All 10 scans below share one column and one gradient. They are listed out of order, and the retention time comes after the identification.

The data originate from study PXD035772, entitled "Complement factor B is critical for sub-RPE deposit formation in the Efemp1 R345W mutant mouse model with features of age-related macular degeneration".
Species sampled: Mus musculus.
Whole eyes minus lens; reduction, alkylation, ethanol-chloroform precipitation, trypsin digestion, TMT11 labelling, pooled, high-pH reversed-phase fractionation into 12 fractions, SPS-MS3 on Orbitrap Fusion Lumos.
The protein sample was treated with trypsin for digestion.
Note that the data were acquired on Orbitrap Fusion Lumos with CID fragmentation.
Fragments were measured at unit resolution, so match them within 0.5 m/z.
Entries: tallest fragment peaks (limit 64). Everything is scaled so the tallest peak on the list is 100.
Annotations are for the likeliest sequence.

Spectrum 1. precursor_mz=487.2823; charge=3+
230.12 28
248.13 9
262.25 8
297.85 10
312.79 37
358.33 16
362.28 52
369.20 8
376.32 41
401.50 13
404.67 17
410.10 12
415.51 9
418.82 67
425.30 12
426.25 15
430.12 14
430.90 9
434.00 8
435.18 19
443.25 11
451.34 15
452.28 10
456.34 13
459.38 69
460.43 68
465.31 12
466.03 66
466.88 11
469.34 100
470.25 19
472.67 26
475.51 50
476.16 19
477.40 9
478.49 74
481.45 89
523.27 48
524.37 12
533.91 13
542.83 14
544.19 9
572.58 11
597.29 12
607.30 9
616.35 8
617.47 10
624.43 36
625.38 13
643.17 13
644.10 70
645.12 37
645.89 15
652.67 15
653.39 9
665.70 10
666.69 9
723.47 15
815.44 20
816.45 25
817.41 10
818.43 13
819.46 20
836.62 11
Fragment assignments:
m/z 297.85: b3++
m/z 312.79: y3++
m/z 358.33: y1-H2O
m/z 362.28: b4++
m/z 369.20: y4++
m/z 376.32: y1
m/z 418.82: b5++
m/z 434.00: y5++
m/z 469.34: b6++
m/z 481.45: precursor-H2O+++
m/z 523.27: y2
m/z 524.37: y2 isotope
m/z 542.83: b7++
m/z 624.43: y3
m/z 625.38: y3 isotope
m/z 723.47: b4
m/z 836.62: b5
Candidates:
* [+229.1629]-HINELTM[+15.9949]K[+229.1629], highly likely, 95%
Elution time: 62.0 minutes

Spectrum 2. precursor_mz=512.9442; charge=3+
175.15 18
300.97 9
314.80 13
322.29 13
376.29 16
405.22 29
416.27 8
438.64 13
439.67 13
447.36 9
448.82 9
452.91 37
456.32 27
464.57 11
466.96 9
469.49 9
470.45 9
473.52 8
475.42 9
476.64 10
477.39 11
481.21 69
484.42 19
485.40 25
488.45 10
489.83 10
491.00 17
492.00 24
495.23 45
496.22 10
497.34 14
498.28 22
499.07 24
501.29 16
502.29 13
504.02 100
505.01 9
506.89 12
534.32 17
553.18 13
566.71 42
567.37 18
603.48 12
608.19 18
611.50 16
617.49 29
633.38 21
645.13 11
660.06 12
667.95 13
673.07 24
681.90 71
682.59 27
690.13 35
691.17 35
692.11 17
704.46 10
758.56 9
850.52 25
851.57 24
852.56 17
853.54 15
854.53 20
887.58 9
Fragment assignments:
m/z 175.15: y1
m/z 314.80: b3++
m/z 405.22: y3
m/z 452.91: b5++
m/z 534.32: y4
m/z 566.71: b7++
m/z 617.49: b8++
m/z 633.38: y5
m/z 681.90: b9++
Candidates:
* [+229.1629]-IREFEVETER, almost certain, 99%
Elution time: 85.6 minutes

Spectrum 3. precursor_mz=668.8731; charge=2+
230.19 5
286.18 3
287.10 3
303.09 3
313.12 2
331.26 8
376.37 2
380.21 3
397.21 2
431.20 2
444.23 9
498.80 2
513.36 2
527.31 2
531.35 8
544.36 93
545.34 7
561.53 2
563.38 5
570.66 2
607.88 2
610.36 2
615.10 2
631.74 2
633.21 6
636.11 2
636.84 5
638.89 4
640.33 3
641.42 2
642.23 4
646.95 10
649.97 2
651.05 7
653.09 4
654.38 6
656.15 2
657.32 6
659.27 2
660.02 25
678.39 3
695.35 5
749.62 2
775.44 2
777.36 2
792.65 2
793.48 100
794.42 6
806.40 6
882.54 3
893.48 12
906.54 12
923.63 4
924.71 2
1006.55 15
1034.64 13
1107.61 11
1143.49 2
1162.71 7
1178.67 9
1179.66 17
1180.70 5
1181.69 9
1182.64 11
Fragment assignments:
m/z 286.18: y2-NH3
m/z 331.26: b1
m/z 431.20: y3
m/z 444.23: b2
m/z 513.36: b3-H2O
m/z 527.31: y4-NH3
m/z 531.35: b3
m/z 544.36: y4
m/z 545.34: y4 isotope
m/z 660.02: precursor-H2O++
m/z 678.39: b4
m/z 775.44: b5-H2O
m/z 793.48: b5
m/z 794.42: b5 isotope
m/z 806.40: y6
m/z 893.48: y7
m/z 906.54: b6
m/z 1006.55: y8
m/z 1034.64: b7
m/z 1162.71: b8
Candidates:
* [+229.1629]-TLSFDLQQR, almost certain, 99%
Elution time: 126.4 minutes

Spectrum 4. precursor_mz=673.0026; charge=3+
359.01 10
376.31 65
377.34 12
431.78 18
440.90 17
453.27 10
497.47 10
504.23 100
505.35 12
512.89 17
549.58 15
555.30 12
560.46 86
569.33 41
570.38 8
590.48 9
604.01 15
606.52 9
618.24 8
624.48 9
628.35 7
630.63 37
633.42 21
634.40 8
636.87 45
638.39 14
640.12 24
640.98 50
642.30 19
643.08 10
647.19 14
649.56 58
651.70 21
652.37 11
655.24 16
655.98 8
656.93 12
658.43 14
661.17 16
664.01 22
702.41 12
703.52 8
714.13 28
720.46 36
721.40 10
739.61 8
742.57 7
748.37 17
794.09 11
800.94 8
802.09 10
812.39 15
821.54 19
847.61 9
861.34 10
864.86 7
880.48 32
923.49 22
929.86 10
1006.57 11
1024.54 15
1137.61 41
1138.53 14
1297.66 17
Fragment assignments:
m/z 376.31: y1
m/z 377.34: y1 isotope
m/z 440.90: y5++
m/z 453.27: b6-H2O++
m/z 497.47: y6++
m/z 504.23: y2
m/z 505.35: y2 isotope
m/z 512.89: b7++
m/z 560.46: b8-H2O++
m/z 569.33: b8++
m/z 633.42: y3
m/z 634.40: y3 isotope
m/z 649.56: b9++
m/z 702.41: y4-H2O
m/z 720.46: y4
m/z 721.40: y4 isotope
m/z 748.37: b11-H2O++
m/z 812.39: b12-H2O++
m/z 821.54: b12++
m/z 880.48: y5
m/z 923.49: b6
m/z 1024.54: b7
m/z 1137.61: b8
m/z 1138.53: b8 isotope
m/z 1297.66: b9
Candidates:
* [+229.1629]-DFSNTETLC[+57.0215]SEQK[+229.1629], almost certain, 99%
Elution time: 95.1 minutes

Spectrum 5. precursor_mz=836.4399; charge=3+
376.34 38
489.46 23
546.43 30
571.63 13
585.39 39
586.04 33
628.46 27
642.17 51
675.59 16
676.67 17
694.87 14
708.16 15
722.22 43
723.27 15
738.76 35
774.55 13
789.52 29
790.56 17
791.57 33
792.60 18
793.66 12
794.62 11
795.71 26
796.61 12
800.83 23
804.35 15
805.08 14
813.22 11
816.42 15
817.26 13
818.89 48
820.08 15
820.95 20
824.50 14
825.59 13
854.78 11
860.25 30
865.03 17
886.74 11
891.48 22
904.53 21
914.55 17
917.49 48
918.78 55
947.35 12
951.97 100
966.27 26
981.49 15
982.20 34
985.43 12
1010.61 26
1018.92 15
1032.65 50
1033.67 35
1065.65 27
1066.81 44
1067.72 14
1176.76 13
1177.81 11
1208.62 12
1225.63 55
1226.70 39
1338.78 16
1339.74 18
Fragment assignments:
m/z 376.34: y1
m/z 489.46: y2
m/z 546.43: y3
m/z 585.39: b9++
m/z 628.46: b5
m/z 642.17: b10++
m/z 675.59: y4
m/z 722.22: b11++
m/z 738.76: y10++
m/z 789.52: y5
m/z 790.56: y5 isotope
m/z 791.57: b6
m/z 792.60: b6 isotope
m/z 795.71: b12++
m/z 860.25: b13++
m/z 904.53: b7
m/z 981.49: b15++
m/z 1032.65: b8
m/z 1033.67: b8 isotope
m/z 1065.65: y7
m/z 1066.81: b17++
m/z 1208.62: y8-NH3
m/z 1225.63: y8
m/z 1226.70: y8 isotope
m/z 1338.78: y9
Candidates:
* [+229.1629]-ANAAAYLQHLC[+57.0215]FENEGIK[+229.1629], almost certain, 99%
Elution time: 177.4 minutes

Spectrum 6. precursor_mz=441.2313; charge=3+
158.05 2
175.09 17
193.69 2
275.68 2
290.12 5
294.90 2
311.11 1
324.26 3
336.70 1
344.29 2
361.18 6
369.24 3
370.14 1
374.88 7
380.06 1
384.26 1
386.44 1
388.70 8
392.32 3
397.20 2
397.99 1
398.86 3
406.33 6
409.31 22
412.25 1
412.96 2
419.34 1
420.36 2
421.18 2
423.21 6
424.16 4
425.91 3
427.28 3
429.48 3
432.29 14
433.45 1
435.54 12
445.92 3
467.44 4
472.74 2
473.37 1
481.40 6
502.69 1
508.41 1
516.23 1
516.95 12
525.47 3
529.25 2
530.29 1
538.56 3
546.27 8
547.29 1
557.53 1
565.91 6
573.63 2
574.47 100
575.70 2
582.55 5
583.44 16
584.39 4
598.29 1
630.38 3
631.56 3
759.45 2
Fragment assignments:
m/z 175.09: y1
m/z 290.12: y2
m/z 324.26: b3++
m/z 361.18: y3
m/z 388.70: b4++
m/z 432.29: y4
m/z 433.45: y4 isotope
m/z 435.54: precursor-H2O+++
m/z 445.92: b5++
m/z 481.40: b6++
m/z 516.95: b7++
m/z 529.25: y5-NH3
m/z 546.27: y5
m/z 547.29: y5 isotope
m/z 574.47: b8++
m/z 630.38: b3-NH3
Candidates:
* [+229.1629]-RFNENAADR, almost certain, 99%
Elution time: 14.2 minutes

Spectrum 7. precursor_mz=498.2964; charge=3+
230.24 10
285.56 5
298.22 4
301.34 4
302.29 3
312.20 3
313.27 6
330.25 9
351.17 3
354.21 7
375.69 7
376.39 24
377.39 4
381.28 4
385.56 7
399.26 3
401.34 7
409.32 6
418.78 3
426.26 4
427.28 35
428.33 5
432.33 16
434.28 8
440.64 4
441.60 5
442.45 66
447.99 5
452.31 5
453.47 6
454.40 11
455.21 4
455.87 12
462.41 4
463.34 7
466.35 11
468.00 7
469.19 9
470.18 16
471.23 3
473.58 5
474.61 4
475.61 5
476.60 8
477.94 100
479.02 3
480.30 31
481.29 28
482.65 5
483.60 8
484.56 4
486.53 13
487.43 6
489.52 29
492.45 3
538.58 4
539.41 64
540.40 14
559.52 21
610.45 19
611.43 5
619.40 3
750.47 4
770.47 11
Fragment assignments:
m/z 376.39: y1
m/z 377.39: y1 isotope
m/z 442.45: b6++
m/z 477.94: b7++
m/z 539.41: y2
m/z 540.40: y2 isotope
m/z 559.52: b8++ or b3
m/z 610.45: y3
m/z 611.43: y3 isotope
m/z 770.47: b5
Candidates:
* [+229.1629]-SELPNLAYK[+229.1629], almost certain, 99%
Elution time: 130.4 minutes

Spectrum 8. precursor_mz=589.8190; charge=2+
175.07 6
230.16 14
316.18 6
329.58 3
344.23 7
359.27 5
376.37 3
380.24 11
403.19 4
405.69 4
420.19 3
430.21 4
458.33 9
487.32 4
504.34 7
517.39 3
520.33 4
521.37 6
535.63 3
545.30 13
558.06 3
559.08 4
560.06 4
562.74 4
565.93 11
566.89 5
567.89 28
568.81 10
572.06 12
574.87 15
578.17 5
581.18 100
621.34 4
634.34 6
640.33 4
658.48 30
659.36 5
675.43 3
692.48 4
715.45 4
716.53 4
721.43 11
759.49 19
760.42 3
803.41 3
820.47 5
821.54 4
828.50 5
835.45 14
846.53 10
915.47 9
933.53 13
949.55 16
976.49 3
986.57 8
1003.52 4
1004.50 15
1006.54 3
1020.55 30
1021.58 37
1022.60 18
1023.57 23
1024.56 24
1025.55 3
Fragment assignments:
m/z 175.07: y1
m/z 344.23: b1
m/z 403.19: y4-NH3
m/z 420.19: y4
m/z 430.21: a2
m/z 458.33: b2
m/z 504.34: y5-NH3
m/z 517.39: a3
m/z 521.37: y5
m/z 545.30: b3
m/z 581.18: precursor-H2O++
m/z 634.34: y6
m/z 640.33: b4-H2O
m/z 658.48: b4
m/z 659.36: b4 isotope
m/z 721.43: y7
m/z 759.49: b5
m/z 760.42: b5 isotope
m/z 828.50: b6-H2O
m/z 835.45: y8
m/z 846.53: b6
m/z 915.47: b7-H2O
m/z 933.53: b7
m/z 986.57: b8-H2O
m/z 1004.50: b8
Candidates:
* [+229.1629]-NNSITSSAR, almost certain, 99%
Elution time: 14.8 minutes

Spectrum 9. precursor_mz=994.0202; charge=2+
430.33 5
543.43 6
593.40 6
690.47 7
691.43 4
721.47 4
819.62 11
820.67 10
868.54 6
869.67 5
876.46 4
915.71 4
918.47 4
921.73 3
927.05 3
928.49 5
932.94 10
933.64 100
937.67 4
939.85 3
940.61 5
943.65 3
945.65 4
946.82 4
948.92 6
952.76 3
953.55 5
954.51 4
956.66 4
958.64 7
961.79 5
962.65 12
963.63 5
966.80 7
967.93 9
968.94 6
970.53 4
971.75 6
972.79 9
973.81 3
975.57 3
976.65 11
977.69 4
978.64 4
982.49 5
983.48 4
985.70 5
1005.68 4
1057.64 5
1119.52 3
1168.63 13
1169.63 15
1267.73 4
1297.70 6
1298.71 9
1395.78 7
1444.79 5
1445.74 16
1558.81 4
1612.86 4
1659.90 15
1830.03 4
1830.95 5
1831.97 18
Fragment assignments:
m/z 430.33: b2
m/z 543.43: b3
m/z 593.40: y3
m/z 690.47: b4
m/z 691.43: b4 isotope
m/z 721.47: y4
m/z 819.62: b5
m/z 868.54: y5
m/z 876.46: b6
m/z 982.49: y6
m/z 983.48: y6 isotope
m/z 1005.68: b7
m/z 1119.52: b8
m/z 1168.63: y8
m/z 1297.70: y9
m/z 1444.79: y10
Candidates:
* [+229.1629]-VTLFEGENFQGC[+57.0215]K[+229.1629], almost certain, 99%
Elution time: 163.0 minutes

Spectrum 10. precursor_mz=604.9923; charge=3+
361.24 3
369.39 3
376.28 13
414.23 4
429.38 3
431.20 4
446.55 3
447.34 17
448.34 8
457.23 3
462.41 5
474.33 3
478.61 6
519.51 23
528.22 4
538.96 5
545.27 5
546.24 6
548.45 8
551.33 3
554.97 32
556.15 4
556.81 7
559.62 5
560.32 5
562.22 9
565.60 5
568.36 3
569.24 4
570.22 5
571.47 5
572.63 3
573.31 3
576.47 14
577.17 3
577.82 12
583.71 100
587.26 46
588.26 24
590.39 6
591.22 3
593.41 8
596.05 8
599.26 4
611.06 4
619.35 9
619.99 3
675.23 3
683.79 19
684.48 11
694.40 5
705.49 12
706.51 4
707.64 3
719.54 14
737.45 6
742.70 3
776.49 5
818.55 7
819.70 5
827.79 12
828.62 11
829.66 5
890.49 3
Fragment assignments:
m/z 376.28: y1
m/z 429.38: y2-H2O
m/z 447.34: y2
m/z 519.51: b7++
m/z 554.97: b8++
m/z 576.47: y3
m/z 619.35: b9++
m/z 683.79: b10++
m/z 705.49: y4
m/z 706.51: y4 isotope
m/z 719.54: b11++
m/z 737.45: b5
m/z 776.49: y5
m/z 890.49: y6
Candidates:
* [+229.1629]-AHAEVWNAEEAK[+229.1629], almost certain, 99%
Elution time: 70.8 minutes